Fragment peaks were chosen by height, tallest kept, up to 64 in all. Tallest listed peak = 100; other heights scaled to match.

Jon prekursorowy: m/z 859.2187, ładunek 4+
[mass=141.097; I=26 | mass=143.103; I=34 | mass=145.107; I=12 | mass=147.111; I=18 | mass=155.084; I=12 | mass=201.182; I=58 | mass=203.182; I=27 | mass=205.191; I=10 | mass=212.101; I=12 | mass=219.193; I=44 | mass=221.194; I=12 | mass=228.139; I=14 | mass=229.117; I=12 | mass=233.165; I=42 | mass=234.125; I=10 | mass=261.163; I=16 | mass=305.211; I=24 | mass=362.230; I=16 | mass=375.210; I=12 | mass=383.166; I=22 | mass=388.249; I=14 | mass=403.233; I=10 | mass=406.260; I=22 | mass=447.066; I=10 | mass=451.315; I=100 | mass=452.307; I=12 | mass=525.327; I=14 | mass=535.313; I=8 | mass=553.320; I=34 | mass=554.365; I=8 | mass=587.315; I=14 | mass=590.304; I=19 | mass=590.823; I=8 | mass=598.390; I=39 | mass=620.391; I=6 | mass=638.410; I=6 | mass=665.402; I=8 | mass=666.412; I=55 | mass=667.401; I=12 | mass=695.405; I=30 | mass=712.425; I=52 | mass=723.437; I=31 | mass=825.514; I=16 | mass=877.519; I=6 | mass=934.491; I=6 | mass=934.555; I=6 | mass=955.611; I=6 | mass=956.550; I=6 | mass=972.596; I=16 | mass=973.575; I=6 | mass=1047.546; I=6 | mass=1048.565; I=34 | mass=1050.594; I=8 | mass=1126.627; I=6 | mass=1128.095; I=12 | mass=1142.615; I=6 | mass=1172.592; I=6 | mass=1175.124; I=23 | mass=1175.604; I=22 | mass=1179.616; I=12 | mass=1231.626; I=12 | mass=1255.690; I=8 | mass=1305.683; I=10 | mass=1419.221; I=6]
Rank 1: [iTRAQ8plex]-TFIGPGGNMPGYLRPETAQGIFLNFK[iTRAQ8plex] (0.99)
Cleavages seen: 13 of 25; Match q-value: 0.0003; Species: Homo sapiens; Neutral mass: 3432.846 Da
Marked peaks:
451.315,y1+
666.412,b3+
712.425,y3+
598.390,y2+
1048.565,b8+
553.320,b2+
723.437,b4+
695.405,y3-NH3+
305.211,cleaved tag
1175.124,b20++
406.260,b1+
825.514,y4+
972.596,y5+
525.327,a2+
1179.616,b9+
212.101,internal-GPG
1231.626,b21++
535.313,b2-H2O+
638.410,a3+
877.519,b6+

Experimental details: The specimen is from Homo sapiens. Protease used: trypsin. Instrument for these spectra: TripleTOF 5600.